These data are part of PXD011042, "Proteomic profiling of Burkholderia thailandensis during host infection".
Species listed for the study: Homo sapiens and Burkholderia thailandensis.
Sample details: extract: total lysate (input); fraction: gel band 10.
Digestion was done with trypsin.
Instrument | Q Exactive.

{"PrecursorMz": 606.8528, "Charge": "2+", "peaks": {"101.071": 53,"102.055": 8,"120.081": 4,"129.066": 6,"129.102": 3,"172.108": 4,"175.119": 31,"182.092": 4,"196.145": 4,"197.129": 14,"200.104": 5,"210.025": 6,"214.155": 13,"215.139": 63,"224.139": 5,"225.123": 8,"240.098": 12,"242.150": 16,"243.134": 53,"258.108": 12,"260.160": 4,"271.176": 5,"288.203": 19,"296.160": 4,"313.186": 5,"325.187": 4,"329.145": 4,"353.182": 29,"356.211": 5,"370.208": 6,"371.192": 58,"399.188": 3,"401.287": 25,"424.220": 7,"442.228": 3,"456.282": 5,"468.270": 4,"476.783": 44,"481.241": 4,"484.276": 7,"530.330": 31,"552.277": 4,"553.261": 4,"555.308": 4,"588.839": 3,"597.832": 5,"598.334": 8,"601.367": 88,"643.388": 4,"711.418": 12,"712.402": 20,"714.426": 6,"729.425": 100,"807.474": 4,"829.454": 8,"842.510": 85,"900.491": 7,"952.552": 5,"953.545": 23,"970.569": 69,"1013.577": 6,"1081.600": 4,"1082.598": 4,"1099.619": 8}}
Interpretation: LEQLQAEILR (confident)
Theoretical neutral mass: 1211.6874 Da
Precursor error: +3.0 ppm
Share of listed intensity explained: 88%
Backbone bonds with an ion: 9 of 9
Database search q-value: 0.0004
Protein: RNA polymerase-binding transcription factor DksA (dksA, A0AAW9CXC8)
Residues: 27-36
Organism: Burkholderia thailandensis
Order taken from the database: none
Interpreted peaks: {"101.071": "imm Q", "102.055": "imm E", "172.108": "int QA-CO", "175.119": "y1", "200.104": "int QA", "214.155": "int QL-CO", "215.139": "a2", "225.123": "b2-H2O", "240.098": "int EQ-H2O", "242.150": "int QL", "243.134": "b2", "258.108": "int EQ", "271.176": "y2-NH3", "288.203": "y2", "313.186": "int LQA", "329.145": "int QAE", "353.182": "b3-H2O", "356.211": "y6-H2O^2", "370.208": "int QLQ", "371.192": "b3", "401.287": "y3", "442.228": "int LQAE", "456.282": "a4", "476.783": "y8-H2O^2", "484.276": "b4", "530.330": "y4", "598.334": "p-NH3^2", "601.367": "y5", "711.418": "y6-H2O", "712.402": "y6-NH3", "729.425": "y6", "842.510": "y7", "952.552": "y8-H2O", "953.545": "y8-NH3", "970.569": "y8", "1081.600": "y9-H2O", "1082.598": "y9-H2O isotope", "1099.619": "y9"}